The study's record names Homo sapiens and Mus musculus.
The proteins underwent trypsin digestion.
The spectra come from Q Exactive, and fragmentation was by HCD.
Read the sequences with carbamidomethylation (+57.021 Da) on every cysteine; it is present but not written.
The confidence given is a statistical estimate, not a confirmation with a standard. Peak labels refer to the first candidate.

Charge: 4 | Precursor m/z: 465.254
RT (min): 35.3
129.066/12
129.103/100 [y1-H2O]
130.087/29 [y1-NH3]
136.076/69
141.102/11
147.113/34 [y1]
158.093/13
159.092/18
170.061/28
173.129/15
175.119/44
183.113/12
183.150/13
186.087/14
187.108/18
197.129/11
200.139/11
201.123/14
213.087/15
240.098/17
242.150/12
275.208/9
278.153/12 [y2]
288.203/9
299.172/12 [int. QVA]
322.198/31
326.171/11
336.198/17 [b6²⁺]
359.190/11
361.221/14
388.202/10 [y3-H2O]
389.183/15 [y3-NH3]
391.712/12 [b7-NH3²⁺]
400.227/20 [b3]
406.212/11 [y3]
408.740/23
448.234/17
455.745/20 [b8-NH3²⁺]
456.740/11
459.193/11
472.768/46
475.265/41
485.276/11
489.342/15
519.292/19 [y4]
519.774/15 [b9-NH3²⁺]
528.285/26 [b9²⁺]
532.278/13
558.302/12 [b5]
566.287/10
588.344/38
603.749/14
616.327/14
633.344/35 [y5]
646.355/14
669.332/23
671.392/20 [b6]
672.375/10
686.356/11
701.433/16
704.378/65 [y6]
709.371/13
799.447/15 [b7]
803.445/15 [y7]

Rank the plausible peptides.
RKDSAIQQQVANLQMK 99%